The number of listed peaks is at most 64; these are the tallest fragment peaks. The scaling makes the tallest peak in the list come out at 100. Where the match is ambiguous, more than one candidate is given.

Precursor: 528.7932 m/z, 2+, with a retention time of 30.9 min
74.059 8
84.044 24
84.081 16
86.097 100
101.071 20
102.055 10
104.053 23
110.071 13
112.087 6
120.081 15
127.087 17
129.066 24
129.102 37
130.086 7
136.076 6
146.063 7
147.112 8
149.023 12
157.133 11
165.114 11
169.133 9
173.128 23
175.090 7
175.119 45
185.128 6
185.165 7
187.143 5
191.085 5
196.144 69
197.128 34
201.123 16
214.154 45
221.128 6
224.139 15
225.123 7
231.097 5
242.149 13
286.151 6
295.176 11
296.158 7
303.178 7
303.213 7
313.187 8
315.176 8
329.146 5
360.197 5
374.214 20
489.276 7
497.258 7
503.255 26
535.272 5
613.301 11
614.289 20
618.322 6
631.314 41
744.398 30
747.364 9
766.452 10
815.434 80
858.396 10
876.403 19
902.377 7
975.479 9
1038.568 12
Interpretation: QIALQEAQR (0.99)
Calculated monoisotopic mass: 1055.5724 Da
Share of listed intensity explained: 53%
Cleavages seen: 7 of 8
Observed mass: 1055.572 Da
Annotated peaks:
84.044 imm. E-H2O
86.097 imm. L/I
101.071 a1
102.055 imm. E
112.087 imm. R-NH3
157.133 int. IA-CO
175.119 y1
185.128 int. IA
214.154 a2
224.139 b2-H2O
225.123 b2-NH3
242.149 b2
286.151 y2-NH3
295.176 b3-H2O
296.158 b3-NH3
303.178 y2
313.187 b3
329.146 int. QEA
374.214 y3
503.255 y4
613.301 y5-H2O
614.289 y5-NH3
631.314 y5
744.398 y6
815.434 y7

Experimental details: Sample source (organism): Schistosoma mansoni. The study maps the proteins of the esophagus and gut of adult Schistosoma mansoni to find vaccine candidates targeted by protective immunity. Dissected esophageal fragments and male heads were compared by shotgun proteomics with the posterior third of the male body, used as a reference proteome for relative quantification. The sample: material: male head; time: adult, 45 days after mouse infection; sex: male. The peptides result from digestion with trypsin.